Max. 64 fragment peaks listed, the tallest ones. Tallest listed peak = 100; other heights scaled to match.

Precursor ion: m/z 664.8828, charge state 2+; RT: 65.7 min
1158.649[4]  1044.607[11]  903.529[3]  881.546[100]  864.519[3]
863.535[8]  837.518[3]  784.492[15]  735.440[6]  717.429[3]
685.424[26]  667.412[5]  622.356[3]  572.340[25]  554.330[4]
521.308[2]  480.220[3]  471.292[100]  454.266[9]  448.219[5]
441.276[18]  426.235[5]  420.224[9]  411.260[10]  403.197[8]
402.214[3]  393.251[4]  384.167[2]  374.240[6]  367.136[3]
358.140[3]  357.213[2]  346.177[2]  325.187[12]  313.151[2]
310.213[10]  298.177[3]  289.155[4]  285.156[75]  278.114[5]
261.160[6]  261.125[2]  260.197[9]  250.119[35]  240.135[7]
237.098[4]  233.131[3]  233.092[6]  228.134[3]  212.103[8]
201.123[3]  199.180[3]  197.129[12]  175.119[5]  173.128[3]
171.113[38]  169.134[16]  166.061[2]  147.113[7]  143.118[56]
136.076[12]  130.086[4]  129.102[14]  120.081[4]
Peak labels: y1 +K 147.11 | y2 +L 260.20 | y3 +N 374.24 | y4 +P 471.29 | y5 +T 572.34 | y6 +L 685.42 | y7 +V 784.49 | y8 +P 881.55 | y8²⁺ 441.28 | y9 +Y 1044.61 | y10 +N 1158.65 | b2 +GI 171.11 | b3 +N 285.16 | b4 +Y 448.22 | y1-H2O 129.10 | y1-NH3 130.09 | y3-NH3 357.21 | y4-NH3 454.27 | y5-H2O 554.33 | y6-H2O 667.41 | y8-H2O 863.54 | y8-NH3 864.52 | a2 143.12 | a4 420.22 | int PV-CO 169.13 | int PV 197.13 | int PN 212.10 | int IN 228.13 | int NY-CO 250.12 | int YP 261.13 | int NY 278.11 | int PVL 310.21 | int TPN 313.15 | int PNL 325.19 | int PVLT 411.26 | int LTPN 426.24 | int PVLTPN 622.36 | imm Y 136.08
Best candidate: GINYPVLTPNLK
Estimated probability: 99%
Runners-up: none found
Mods: none
Monoisotopic mass: 1327.7500 Da
Bonds covered: 10 of 11
Protein's organism: Homo sapiens
Neutral mass: 1327.751 Da

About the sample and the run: Sample from Homo sapiens. The sample: clinical group: histologically normal; time: fetal; material: gut; extract: basic reversed-phase peptide fractionation; method: basic reversed-phase fractionation, LTQ Orbitrap Elite; fraction: 18. Fragmentation method: HCD.